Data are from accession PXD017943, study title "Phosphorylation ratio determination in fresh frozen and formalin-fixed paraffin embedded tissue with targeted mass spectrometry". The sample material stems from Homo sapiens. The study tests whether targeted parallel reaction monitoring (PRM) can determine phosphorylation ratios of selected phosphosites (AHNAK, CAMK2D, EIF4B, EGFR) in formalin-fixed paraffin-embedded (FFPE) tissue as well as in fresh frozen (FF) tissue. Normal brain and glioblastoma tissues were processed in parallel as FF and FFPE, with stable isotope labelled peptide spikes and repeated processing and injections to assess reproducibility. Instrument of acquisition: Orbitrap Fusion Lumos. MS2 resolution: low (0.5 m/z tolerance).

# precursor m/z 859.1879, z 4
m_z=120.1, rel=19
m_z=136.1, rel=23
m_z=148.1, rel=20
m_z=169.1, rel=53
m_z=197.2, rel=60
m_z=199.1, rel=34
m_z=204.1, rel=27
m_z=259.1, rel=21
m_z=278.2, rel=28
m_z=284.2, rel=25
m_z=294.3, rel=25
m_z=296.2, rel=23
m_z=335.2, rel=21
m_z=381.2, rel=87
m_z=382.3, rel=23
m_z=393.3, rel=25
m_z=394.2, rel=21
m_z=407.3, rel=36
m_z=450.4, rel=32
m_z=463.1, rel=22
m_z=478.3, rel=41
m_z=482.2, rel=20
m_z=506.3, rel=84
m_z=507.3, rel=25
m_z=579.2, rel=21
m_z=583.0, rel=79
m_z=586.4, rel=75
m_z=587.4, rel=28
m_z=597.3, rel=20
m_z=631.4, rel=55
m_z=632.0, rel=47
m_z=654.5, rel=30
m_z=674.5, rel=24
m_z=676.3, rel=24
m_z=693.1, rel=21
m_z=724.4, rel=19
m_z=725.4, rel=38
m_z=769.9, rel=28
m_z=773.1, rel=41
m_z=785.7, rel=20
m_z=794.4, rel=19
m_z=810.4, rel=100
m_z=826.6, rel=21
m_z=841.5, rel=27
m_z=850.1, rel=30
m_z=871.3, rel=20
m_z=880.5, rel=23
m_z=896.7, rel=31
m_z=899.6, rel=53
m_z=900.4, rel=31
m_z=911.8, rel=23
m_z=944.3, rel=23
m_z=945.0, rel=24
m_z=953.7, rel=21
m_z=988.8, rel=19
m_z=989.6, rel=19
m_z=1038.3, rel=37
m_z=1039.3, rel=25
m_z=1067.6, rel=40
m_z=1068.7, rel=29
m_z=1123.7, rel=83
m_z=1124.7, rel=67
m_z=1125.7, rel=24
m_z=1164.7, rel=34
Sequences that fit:
1. VPPVLPAPLT(ph)PHGTSPVGPPT(ph)PPPAPTDPQLTK (confidence 0.30)
2. VPPVLPAPLTPHGTS(ph)PVGPPT(ph)PPPAPTDPQLTK (confidence 0.25)
3. VPPVLPAPLT(ph)PHGTS(ph)PVGPPTPPPAPTDPQLTK (confidence 0.25)
4. VPPVLPAPLTPHGT(ph)S(ph)PVGPPTPPPAPTDPQLTK (confidence 0.05)
The peaks do not settle the modification site.
Protein's organism: Homo sapiens
Neutral mass: 3432.722 Da
Ions assigned, assuming the first: 586.4 is y(5), 450.4 is y(8) 2+, 1067.6 is y(10), 1164.7 is y(11), 583.0 is y(11) 2+, 631.4 is y(12) 2+, 197.2 is b(2), 294.3 is b(3), 393.3 is b(4), 506.3 is b(5), 674.5 is b(7), 773.1 is b(15) 2+, 871.3 is b(17) 2+, 769.9 is y(15)-H3PO4 2+, 724.4 is b(15)-H3PO4 2+, 1038.3 is b(21)-H3PO4 2+, 169.1 is a(2), 896.7 is y(18)-H3PO4 2+ or y(17) 2+, 899.6 is y(8) or b(18) 2+, 507.3 is b(5) 13C, 587.4 is y(5) 13C, 1068.7 is y(10) 13C